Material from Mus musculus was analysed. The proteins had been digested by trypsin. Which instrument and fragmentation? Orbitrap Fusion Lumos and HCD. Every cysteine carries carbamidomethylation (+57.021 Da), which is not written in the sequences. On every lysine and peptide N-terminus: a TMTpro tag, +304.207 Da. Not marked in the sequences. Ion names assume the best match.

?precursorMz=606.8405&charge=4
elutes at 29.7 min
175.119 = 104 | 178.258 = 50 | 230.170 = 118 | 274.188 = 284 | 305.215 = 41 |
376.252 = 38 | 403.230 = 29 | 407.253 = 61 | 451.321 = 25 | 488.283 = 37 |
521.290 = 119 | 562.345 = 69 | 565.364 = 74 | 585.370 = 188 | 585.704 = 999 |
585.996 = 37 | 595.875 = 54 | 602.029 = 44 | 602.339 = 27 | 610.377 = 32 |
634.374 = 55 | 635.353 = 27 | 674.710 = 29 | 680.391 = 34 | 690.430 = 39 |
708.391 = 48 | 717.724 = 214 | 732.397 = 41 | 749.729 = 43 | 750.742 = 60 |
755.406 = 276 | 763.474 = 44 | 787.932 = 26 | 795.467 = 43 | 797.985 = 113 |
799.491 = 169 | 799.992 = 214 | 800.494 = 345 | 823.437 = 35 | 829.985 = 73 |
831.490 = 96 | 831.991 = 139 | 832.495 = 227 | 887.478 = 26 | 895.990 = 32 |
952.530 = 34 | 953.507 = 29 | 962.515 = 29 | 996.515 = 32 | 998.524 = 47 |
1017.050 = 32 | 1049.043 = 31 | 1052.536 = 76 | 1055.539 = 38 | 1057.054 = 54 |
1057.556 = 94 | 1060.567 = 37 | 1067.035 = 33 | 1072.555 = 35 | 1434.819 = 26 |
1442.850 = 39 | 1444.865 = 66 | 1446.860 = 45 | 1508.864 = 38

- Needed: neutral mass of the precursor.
  By the relation M = (m/z − 1.00728) × 4, M is 2423.333 Da.

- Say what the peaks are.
  175.119 y1 | 274.188 y2 | 305.215 cleaved tag | 403.230 y3 | 407.253 y7+++ | 488.283 y9+++ | 521.290 b2 | 602.339 precursor-H2O++++ | 610.377 y7++ | 634.374 b3 | 635.353 y13+++ | 674.710 b12+++ | 717.724 b13+++ | 750.742 b14+++ | 787.932 y10-NH3++ | 832.495 int QDRK | 887.478 y12-NH3++ | 895.990 y12++ | 952.530 y13++ | 962.515 b6 | 1017.050 y14++ | 1072.555 b7-H2O

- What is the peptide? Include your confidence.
  1. SEIQAEQDRKVEEVR: almost certain

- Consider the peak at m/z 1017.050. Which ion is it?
  Assignment for m/z 1017.050: y14++, i.e. the last 14 residues (EIQAEQDRKVEEVR), charge 2+.